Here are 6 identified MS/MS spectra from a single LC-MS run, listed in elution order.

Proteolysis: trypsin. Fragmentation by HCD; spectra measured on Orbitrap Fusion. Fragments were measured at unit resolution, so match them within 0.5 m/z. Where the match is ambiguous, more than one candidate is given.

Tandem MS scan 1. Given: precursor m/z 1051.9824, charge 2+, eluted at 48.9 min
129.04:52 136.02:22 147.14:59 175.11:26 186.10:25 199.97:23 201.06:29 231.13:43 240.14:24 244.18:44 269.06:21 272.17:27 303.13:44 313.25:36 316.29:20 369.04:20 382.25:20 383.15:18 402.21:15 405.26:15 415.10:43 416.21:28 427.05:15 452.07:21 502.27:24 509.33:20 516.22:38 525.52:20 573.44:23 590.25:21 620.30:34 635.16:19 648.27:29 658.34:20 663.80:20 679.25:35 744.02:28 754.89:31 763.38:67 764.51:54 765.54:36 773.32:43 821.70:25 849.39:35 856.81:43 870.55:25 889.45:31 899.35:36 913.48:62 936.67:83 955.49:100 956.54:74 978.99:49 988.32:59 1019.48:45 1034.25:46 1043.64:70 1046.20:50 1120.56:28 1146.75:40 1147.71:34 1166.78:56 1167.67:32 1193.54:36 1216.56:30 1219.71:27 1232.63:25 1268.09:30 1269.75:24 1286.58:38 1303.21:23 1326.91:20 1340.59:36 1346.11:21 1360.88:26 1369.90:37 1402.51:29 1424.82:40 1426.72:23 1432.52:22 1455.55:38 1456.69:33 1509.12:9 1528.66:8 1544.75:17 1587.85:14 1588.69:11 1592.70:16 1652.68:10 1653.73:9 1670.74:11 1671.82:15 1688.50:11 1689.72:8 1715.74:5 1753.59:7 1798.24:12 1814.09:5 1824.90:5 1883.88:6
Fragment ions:
* 129.04 = y1-H2O+
* 136.02 = Imm-Y
* 147.14 = y1+
* 415.10 = y3+
* 516.22 = y4+
* 648.27 = b6+
* 679.25 = y5+
* 763.38 = b7+
* 849.39 = y7+
* 889.45 = y16++
* 913.48 = b17++
* 978.99 = b18++
* 1193.54 = y11+
* 1340.59 = y12+
* 1424.82 = b14+
* 1455.55 = y13+
* 1456.69 = y13+ iso1
* 1587.85 = b15+
* 1588.69 = b15+ iso1
* 1592.70 = y14+
* 1670.74 = b16-H2O+
* 1671.82 = b16-NH3+
Best match: [Gln->pyro-Glu]-QTLGQHDFSAGEGLYTHMK
Probability: 0.99
Mods: cyclisation to pyroglutamate on the N-terminus | Matched intensity: 26% | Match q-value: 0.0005 | Measured neutral mass: 2101.950 Da

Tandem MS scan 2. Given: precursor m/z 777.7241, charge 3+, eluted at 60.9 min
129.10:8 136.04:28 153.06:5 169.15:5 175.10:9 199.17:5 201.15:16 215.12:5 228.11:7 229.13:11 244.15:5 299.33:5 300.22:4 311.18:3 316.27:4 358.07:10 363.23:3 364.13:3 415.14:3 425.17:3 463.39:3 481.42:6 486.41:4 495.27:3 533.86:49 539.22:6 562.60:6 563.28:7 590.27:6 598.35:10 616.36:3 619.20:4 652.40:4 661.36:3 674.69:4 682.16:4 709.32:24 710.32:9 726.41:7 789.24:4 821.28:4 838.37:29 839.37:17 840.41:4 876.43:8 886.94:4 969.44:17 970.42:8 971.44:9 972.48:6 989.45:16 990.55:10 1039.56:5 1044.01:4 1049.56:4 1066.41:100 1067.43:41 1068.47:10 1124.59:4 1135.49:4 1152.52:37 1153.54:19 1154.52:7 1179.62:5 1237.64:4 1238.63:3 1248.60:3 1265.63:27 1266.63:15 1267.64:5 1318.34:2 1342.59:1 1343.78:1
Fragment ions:
* 136.04 = Imm-Y
* 175.10 = y1+
* 228.11 = b2+
* 425.17 = y3+
* 495.27 = b10++
* 533.86 = y9++
* 539.22 = y4+
* 590.27 = y10++
* 652.40 = y5+
* 661.36 = b6+
* 709.32 = y6+
* 710.32 = y6+ iso1
* 789.24 = b8+
* 838.37 = y7+
* 839.37 = y7+ iso1
* 876.43 = b9+
* 969.44 = y8+
* 970.42 = y8+ iso1
* 971.44 = b10-H2O+
* 989.45 = b10+
* 990.55 = b10+ iso1
* 1066.41 = y9+
* 1067.43 = y9+ iso1
* 1135.49 = b11-NH3+
* 1152.52 = b11+
* 1153.54 = b11+ iso1
* 1179.62 = y10+
* 1248.60 = b12-NH3+
* 1265.63 = b12+
* 1266.63 = b12+ iso1
* 1342.59 = y11+
Best match: LNAQPHGASLYLPMEGLNSYR
Probability: 0.99
Mods: none | Matched intensity: 70% | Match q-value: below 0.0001 | Measured neutral mass: 2330.150 Da

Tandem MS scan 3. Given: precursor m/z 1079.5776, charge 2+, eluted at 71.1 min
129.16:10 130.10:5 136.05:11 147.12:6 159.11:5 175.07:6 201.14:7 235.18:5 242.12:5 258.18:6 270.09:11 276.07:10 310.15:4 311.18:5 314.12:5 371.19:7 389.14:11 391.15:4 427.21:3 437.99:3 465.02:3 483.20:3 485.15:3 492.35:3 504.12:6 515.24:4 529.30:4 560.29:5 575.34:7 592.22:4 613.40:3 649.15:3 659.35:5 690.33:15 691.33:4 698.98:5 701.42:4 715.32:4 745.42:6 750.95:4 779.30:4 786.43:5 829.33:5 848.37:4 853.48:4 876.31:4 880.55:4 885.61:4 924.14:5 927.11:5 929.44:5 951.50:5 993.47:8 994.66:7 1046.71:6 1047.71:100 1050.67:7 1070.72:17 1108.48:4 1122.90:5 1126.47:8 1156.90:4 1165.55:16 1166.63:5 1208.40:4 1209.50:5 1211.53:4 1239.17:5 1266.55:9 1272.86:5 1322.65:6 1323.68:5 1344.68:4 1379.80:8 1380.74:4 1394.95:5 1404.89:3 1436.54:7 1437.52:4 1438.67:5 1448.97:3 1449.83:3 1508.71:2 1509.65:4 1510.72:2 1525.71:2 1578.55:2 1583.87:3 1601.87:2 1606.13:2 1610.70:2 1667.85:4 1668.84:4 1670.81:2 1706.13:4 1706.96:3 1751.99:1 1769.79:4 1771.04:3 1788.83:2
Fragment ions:
* 129.16 = y1-H2O+
* 147.12 = y1+
* 242.12 = a3+
* 270.09 = b3+
* 276.07 = y2+
* 389.14 = y3+
* 504.12 = y4+
* 575.34 = y5+
* 690.33 = b13++
* 779.30 = y7+
* 951.50 = b9+
* 993.47 = y9+
* 1050.67 = b10+
* 1070.72 = precursor-H2O++
* 1108.48 = y10+
* 1165.55 = b11+
* 1166.63 = b11+ iso1
* 1266.55 = b12+
* 1322.65 = y12+
* 1323.68 = y12+ iso1
* 1379.80 = b13+
* 1380.74 = b13+ iso1
* 1583.87 = b15+
* 1751.99 = b17-H2O+
Best match: GLVTPVLRDVDTLGM[Oxidation]ADIEK
Probability: 0.99
Mods: oxidation on M15 | Matched intensity: 31% | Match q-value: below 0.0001 | Measured neutral mass: 2157.141 Da

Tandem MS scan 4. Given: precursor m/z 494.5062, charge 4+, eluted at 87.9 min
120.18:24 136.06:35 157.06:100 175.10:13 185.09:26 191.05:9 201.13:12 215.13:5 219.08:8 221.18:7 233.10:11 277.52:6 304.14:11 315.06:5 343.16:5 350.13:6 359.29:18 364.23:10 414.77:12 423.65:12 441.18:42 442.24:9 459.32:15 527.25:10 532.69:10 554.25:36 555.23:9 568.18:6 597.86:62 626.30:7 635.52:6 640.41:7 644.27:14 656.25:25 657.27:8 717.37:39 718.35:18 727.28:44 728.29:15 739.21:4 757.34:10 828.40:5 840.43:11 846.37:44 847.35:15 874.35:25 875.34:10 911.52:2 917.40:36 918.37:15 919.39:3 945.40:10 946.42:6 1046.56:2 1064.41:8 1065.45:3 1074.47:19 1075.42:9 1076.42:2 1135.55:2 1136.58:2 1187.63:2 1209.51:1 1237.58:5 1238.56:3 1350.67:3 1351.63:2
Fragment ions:
* 120.18 = Imm-F
* 136.06 = Imm-Y
* 157.06 = a2+ or y1-H2O+
* 175.10 = y1+
* 185.09 = b2+
* 221.18 = y3++
* 304.14 = y2+
* 343.16 = a4+
* 359.29 = y5++
* 423.65 = y6++
* 441.18 = y3+
* 442.24 = y3+ iso1
* 459.32 = y7++
* 527.25 = b5+
* 532.69 = y8++
* 554.25 = y4+
* 555.23 = y4+ iso1
* 597.86 = y15+++
* 635.52 = y16+++
* 640.41 = b6+
* 717.37 = y5+
* 718.35 = y5+ iso1
* 828.40 = y6-H2O+
* 840.43 = b8+
* 846.37 = y6+
* 847.35 = y6+ iso1
* 911.52 = b9+
* 917.40 = y7+
* 918.37 = y7+ iso1
* 1046.56 = y8-H2O+
* 1064.41 = y8+
* 1065.45 = y8+ iso1
* 1135.55 = y9+
* 1136.58 = y9+ iso1
Best match: ALADRLAEAFAEYLHER
Probability: 0.90
Next best: AIADRLAEAFAEYLHER (0.05)
Mass alone cannot separate the I and L versions.
Mods: none | Matched intensity: 68% | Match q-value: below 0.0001 | Measured neutral mass: 1973.996 Da

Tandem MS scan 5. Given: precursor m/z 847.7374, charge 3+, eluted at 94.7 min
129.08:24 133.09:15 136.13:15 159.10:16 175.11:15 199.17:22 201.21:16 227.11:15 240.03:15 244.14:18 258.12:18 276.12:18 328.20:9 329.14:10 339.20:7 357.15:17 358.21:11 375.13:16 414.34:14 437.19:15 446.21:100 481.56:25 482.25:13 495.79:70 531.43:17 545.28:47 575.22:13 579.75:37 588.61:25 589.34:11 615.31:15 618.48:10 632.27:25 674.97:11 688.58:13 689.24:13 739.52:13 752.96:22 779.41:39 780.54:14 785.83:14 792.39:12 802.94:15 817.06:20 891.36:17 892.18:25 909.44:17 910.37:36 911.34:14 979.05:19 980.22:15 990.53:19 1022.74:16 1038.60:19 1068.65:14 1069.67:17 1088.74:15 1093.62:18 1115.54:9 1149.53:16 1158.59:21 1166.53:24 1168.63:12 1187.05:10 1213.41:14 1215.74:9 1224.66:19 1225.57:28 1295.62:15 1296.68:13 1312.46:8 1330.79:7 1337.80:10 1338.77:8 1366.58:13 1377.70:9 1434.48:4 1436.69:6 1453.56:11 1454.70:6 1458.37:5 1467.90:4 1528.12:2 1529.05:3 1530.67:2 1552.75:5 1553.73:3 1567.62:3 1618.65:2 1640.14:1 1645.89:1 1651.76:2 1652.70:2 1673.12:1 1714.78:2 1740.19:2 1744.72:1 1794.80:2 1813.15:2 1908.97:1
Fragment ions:
* 129.08 = y1-H2O+
* 136.13 = Imm-Y
* 258.12 = y2-H2O+
* 276.12 = y2+
* 357.15 = y3-H2O+
* 375.13 = y3+
* 545.28 = y5+
* 632.27 = y6+
* 674.97 = y12-H2O++
* 688.58 = b12++
* 779.41 = y7+
* 780.54 = y7+ iso1
* 910.37 = y8+
* 911.34 = y8+ iso1
* 1038.60 = y9+
* 1149.53 = y10-NH3+
* 1166.53 = y10+
* 1295.62 = y11+
* 1296.68 = y11+ iso1
* 1366.58 = y12+
* 1436.69 = y13-NH3+
* 1453.56 = y13+
* 1454.70 = y13+ iso1
* 1552.75 = y14+
* 1553.73 = y14+ iso1
* 1651.76 = y15+
* 1652.70 = y15+ iso1
* 1744.72 = b15-H2O+
Best match: [Acetyl]-AM[Oxidation]TYHLDVVSAEQQMFSGLVEK
Probability: 0.98
Mods: acetylation on the N-terminus and oxidation on M2 | Matched intensity: 30% | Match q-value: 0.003 | Measured neutral mass: 2540.190 Da

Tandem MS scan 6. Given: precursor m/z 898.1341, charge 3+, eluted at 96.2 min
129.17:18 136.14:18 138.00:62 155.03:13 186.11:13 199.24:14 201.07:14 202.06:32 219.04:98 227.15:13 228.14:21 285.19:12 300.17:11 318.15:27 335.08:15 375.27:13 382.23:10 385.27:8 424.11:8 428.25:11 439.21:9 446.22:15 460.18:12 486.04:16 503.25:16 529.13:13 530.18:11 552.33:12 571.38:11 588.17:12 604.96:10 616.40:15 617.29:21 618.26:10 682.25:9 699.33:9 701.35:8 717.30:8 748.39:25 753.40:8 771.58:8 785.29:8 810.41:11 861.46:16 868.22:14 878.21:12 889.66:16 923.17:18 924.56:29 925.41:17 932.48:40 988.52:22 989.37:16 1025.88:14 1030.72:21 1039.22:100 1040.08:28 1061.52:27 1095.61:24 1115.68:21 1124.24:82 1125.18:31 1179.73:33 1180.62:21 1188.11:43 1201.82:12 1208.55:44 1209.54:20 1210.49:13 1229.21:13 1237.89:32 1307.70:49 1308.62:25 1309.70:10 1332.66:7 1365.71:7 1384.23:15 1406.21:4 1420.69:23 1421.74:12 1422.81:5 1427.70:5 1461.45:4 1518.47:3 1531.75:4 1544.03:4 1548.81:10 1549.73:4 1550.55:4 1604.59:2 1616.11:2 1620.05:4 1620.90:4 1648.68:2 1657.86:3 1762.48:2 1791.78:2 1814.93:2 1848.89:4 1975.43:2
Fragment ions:
* 201.07 = b2-H2O+
* 219.04 = b2+
* 285.19 = y2-H2O+
* 318.15 = b3+
* 446.22 = b4+
* 503.25 = b5+
* 604.96 = y10++
* 616.40 = b6+
* 617.29 = y5+
* 618.26 = y5+ iso1
* 699.33 = b7-H2O+
* 717.30 = b7+
* 748.39 = y6+
* 810.41 = y14++
* 861.46 = y7+
* 924.56 = y16++
* 932.48 = y8+
* 988.52 = y17++
* 1039.22 = y18++
* 1061.52 = y9+
* 1095.61 = y19++
* 1124.24 = y20++
* 1188.11 = y21++
* 1208.55 = y10+
* 1209.54 = y10+ iso1
* 1237.89 = y22++
* 1307.70 = y11+
* 1308.62 = y11+ iso1
* 1420.69 = y12+
* 1421.74 = y12+ iso1
* 1531.75 = y13-NH3+
* 1548.81 = y13+
* 1549.73 = y13+ iso1
Best match: AM[Oxidation]VQGITQNNAQIVFEALMSNLRK
Probability: 0.99
Mods: oxidation on M2 | Matched intensity: 52% | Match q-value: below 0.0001 | Measured neutral mass: 2691.380 Da